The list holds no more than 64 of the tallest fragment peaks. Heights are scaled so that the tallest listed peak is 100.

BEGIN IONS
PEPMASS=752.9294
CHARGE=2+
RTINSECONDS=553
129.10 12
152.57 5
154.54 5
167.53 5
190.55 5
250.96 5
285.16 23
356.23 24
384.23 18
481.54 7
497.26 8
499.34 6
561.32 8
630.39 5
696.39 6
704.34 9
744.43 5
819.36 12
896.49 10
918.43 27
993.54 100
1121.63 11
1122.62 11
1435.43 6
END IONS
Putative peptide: IGNVKPHMEVKPR
Chance of being right: 99%
Elemental formula: C66H113N21O17S
Precursor mass error: +6.5 ppm
Share of listed intensity explained: 64%
Cleavages seen: 6 of 12
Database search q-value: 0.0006
Protein match: Small ribosomal subunit protein uS7 (rpsG, A0A4P6HMJ3)
Measured neutral mass: 1503.844 Da
Cleavage: one end was not made by the enzyme
Stretches of unproven order: G2-N3, H7-E9, V10-R13
Annotation: 499.34 = y4 | 896.49 = y7 | 993.54 = y8 | 1121.63 = y9 | 561.32 = y9(2+) | 696.39 = y12(2+) | 285.16 = b3 | 384.23 = b4 | 356.23 = a4 | 744.43 = p-NH3(2+)

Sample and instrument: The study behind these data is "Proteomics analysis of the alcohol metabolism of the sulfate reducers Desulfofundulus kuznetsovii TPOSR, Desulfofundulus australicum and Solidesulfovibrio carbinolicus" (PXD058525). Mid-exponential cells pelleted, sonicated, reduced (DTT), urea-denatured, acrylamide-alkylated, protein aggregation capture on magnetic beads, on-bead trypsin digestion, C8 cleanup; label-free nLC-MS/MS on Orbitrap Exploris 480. Sample conditions: material: cells; genotype: wild type; treatment: electron donor: ethanol; dose: 20 mM; medium: sulfate basal medium with cobalt and vitamin B12; time: mid-exponential phase. The peptides come from proteins digested with trypsin. Note that the data were acquired on Orbitrap Exploris 480 with HCD fragmentation.